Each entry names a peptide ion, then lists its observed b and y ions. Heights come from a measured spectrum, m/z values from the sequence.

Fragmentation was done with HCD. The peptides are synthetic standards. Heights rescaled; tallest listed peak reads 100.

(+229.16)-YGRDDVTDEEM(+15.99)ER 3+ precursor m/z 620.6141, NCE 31
175.119 <19%>[y1] 303.682 <4%>[b3²⁺] 304.162 <2%>[y2] 361.195 <14%>[b4²⁺]
393.234 <1%>[b1] 418.709 <100%>[b5²⁺] 451.197 <4%>[y3] 463.182 <1%>[y7²⁺]
468.243 <6%>[b6²⁺] 518.767 <4%>[b7²⁺] 576.280 <55%>[b8²⁺] 580.240 <4%>[y4]
640.801 <12%>[b9²⁺] 705.323 <20%>[b10²⁺] 709.282 <14%>[y5] 734.304 <1%>[y12²⁺]
778.840 <6%>[b11²⁺] 824.309 <5%>[y6] 843.362 <10%>[b12²⁺] 925.357 <8%>[y7]
1024.425 <15%>[y8] 1139.452 <2%>[y9]

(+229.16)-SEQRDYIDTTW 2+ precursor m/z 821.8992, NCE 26
205.097 <6%>[y1] 306.145 <9%>[y2] 317.202 <2%>[b1] 423.219 <13%>[b5²⁺]
446.245 <8%>[b2] 504.751 <5%>[b6²⁺] 561.293 <9%>[b7²⁺] 574.303 <2%>[b3]
618.807 <100%>[b8²⁺] 669.330 <15%>[b9²⁺] 719.854 <32%>[b10²⁺] 730.405 <1%>[b4]
798.367 <3%>[y6] 845.431 <11%>[b5] 1008.495 <2%>[b6] 1069.495 <2%>[y8]
1121.579 <3%>[b7] 1197.553 <8%>[y9] 1236.606 <8%>[b8] 1326.596 <2%>[y10]
1337.653 <4%>[b9] 1438.701 <4%>[b10]

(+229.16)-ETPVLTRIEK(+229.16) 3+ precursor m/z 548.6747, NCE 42
253.163 <2%>[y2²⁺] 359.213 <72%>[b1] 376.276 <63%>[y1] 387.755 <7%>[y4²⁺]
438.279 <7%>[y5²⁺] 460.260 <100%>[b2] 494.821 <6%>[y6²⁺] 505.318 <59%>[y2]
513.811 <19%>[b7²⁺] 544.355 <3%>[y7²⁺] 557.313 <3%>[b3] 592.882 <31%>[y8²⁺]
618.402 <47%>[y3] 634.874 <10%>[b9²⁺] 643.406 <28%>[y9²⁺] 656.382 <67%>[b4]
769.466 <19%>[b5] 774.503 <1%>[y4] 870.513 <4%>[b6] 875.551 <2%>[y5]
988.635 <2%>[y6] 1026.615 <2%>[b7] 1184.756 <4%>[y8]

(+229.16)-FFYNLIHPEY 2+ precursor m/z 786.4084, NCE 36
182.081 <1%>[y1] 311.124 <4%>[y2] 377.239 <9%>[b1] 408.177 <26%>[y3]
524.307 <17%>[b2] 545.235 <4%>[y4] 582.824 <3%>[b7²⁺] 687.370 <18%>[b3]
695.871 <1%>[b9²⁺] 801.413 <92%>[b4] 914.497 <100%>[b5] 1027.581 <52%>[b6]
1164.640 <5%>[b7]

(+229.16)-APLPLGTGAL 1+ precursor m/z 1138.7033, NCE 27
301.207 <34%>[b1] 398.260 <6%>[b2] 418.230 <2%>[y5] 511.344 <100%>[b3]
531.314 <1%>[y6] 608.397 <4%>[b4] 628.366 <74%>[y7] 721.481 <38%>[b5]
741.451 <4%>[y8] 778.502 <17%>[b6] 838.503 <79%>[y9] 879.550 <22%>[b7]
936.572 <12%>[b8] 1007.609 <26%>[b9]

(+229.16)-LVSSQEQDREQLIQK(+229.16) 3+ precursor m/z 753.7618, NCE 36
343.254 <70%>[b1] 376.276 <56%>[y1] 442.323 <44%>[b2] 504.334 <58%>[y2]
529.355 <16%>[b3] 572.356 <100%>[y7²⁺] 616.387 <12%>[b4] 617.418 <43%>[y3]
629.869 <10%>[y8²⁺] 636.841 <19%>[b9²⁺] 693.899 <40%>[y9²⁺] 701.362 <13%>[b10²⁺]
730.502 <21%>[y4] 744.445 <27%>[b5] 758.420 <7%>[y10²⁺] 765.391 <26%>[b11²⁺]
821.934 <22%>[b12²⁺] 822.449 <16%>[y11²⁺] 858.561 <13%>[y5] 865.965 <21%>[y12²⁺]
873.488 <27%>[b6] 878.476 <24%>[b13²⁺] 909.481 <67%>[y13²⁺] 942.505 <21%>[b14²⁺]
959.016 <83%>[y14²⁺] 987.604 <20%>[y6] 1001.547 <13%>[b7] 1116.573 <30%>[b8]
1755.944 <3%>[b13]

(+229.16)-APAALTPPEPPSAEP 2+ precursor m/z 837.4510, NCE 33
116.071 <12%>[y1] 245.113 <1%>[y2] 301.207 <24%>[b1] 469.297 <7%>[b3]
500.235 <6%>[y5] 540.334 <27%>[b4] 597.288 <58%>[y6] 653.418 <45%>[b5]
754.466 <100%>[b6] 823.383 <1%>[y8] 920.436 <12%>[y9] 1077.614 <22%>[b9]

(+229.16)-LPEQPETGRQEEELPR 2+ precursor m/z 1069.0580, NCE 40
175.119 <27%>[y1] 272.172 <35%>[y2] 343.254 <100%>[b1] 385.256 <32%>[y3]
440.307 <4%>[b2] 514.298 <20%>[y4] 557.286 <1%>[y9²⁺] 569.350 <24%>[b3]
607.810 <4%>[y10²⁺] 643.341 <17%>[y5] 697.408 <23%>[b4] 720.857 <9%>[y12²⁺]
772.384 <6%>[y6] 784.887 <7%>[y13²⁺] 812.412 <3%>[b12²⁺] 876.934 <7%>[b13²⁺]
897.935 <15%>[y15²⁺] 900.442 <9%>[y7] 923.504 <5%>[b6] 982.002 <2%>[b15²⁺]
1024.551 <2%>[b7] 1081.573 <2%>[b8] 1214.612 <2%>[y10] 1440.708 <2%>[y12]

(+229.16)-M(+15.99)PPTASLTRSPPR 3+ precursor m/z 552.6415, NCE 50
175.119 <100%>[y1] 272.172 <21%>[y2] 306.682 <6%>[y5²⁺] 369.224 <54%>[y3]
377.206 <60%>[b1] 413.748 <5%>[y7²⁺] 456.257 <51%>[y4] 457.264 <14%>[y8²⁺]
474.258 <4%>[b2] 492.783 <15%>[y9²⁺] 543.307 <5%>[y10²⁺] 571.311 <5%>[b3]
591.833 <20%>[y11²⁺] 612.358 <5%>[y5] 640.359 <20%>[y12²⁺] 672.359 <5%>[b4]
713.405 <3%>[y6] 743.396 <3%>[b5] 913.521 <3%>[y8] 984.559 <4%>[y9]
1085.606 <4%>[y10] 1182.659 <6%>[y11]